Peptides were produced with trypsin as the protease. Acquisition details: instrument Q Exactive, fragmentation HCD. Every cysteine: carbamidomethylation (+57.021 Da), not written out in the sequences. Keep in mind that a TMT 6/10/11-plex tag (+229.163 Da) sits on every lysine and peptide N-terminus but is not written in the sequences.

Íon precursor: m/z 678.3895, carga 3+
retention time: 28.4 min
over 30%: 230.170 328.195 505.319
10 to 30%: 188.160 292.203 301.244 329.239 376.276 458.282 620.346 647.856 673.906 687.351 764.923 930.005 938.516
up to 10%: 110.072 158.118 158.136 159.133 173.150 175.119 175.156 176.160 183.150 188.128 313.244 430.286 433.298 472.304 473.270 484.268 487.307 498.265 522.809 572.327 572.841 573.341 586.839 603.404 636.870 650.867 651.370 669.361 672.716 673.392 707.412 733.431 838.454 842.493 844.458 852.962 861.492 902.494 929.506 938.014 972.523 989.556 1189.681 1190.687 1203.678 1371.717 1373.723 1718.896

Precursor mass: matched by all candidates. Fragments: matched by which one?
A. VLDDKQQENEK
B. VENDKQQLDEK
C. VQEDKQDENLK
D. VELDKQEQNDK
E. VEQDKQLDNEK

Candidate B. b and y ion matches: 5 for A, 17 for B, 5 for C, 5 for D and 6 for E.

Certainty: firm, 99%
Assignments: 230.170 (whole tag), 505.319 (y2), 687.351 (b4), 376.276 (y1), 673.906 (y7²⁺), 301.244 (a1), 329.239 (b1), 764.923 (b9²⁺), 458.282 (b2), 620.346 (y3), 586.839 (b6²⁺), 672.716 (parent-NH3³⁺), 733.431 (y4), 651.370 (b7²⁺ isotope), 487.307 (y2-H2O), 650.867 (b7²⁺), 844.458 (y5-NH3), 522.809 (b5²⁺), 861.492 (y5), 852.962 (y10²⁺), 430.286 (a2), 972.523 (y6-NH3), 707.412 (b8²⁺), 989.556 (y6), 572.327 (b3)